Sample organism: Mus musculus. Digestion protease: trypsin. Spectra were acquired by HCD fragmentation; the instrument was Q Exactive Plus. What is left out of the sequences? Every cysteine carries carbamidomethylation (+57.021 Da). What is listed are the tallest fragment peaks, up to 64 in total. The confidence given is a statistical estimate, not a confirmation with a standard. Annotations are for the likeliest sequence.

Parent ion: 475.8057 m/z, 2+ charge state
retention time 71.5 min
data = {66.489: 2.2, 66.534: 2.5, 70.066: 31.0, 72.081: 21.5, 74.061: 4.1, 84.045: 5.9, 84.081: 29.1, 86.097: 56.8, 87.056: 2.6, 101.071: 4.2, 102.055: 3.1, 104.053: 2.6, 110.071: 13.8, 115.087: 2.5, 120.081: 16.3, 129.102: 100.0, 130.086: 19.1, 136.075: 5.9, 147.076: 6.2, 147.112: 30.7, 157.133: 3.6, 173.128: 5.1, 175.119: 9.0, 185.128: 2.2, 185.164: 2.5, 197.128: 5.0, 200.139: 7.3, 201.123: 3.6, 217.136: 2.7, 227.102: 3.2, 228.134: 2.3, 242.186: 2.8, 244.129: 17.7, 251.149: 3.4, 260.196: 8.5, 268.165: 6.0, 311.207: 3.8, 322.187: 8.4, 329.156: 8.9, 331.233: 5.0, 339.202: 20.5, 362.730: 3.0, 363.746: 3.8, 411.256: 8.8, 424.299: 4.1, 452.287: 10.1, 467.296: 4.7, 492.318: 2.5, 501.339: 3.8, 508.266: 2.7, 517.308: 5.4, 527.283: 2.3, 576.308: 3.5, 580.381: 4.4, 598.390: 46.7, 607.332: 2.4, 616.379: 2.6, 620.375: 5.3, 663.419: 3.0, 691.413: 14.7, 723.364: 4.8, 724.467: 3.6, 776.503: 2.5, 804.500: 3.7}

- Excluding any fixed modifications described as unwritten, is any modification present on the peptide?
  Yes - cyclisation to pyroglutamate on the N-terminus.

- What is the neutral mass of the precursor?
  949.597 Da, obtained as 2 × (m/z − 1.00728).

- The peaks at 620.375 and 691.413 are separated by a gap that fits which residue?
  The gap equals 71.038 and corresponds to alanine (A), which has a residue mass of 71.037.

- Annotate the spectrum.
  147.112 y1 +K | 260.196 y2 +I | 331.233 y3 +A | 501.339 y5 +GL | 598.390 y6 +P | 363.746 y7^2 +K | 620.375 b6 | 691.413 b7 +A | 804.500 b8 +I | 129.102 y1-H2O | 130.086 y1-NH3 | 242.186 y2-H2O | 84.045 a1 | 197.128 a2 | 663.419 a7 | 776.503 a8 | 467.296 parent-NH3^2 | 268.165 PGL internal | 339.202 PGLA internal | 452.287 PGLAI internal | 70.066 imm P | 84.081 imm K-NH3 | 86.097 imm L/I | 101.071 imm Q

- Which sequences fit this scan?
  [-17.0265]-QLKPGLAIK [99%]

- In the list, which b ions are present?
  b6, b7 and b8.

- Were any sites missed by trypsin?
  Zero missed sites.

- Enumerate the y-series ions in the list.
  y1, y2, y3, y5, y6 and y7.

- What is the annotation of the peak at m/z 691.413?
  m/z 691.413: b7, the first 7 residues (QLKPGLA), charge 1+.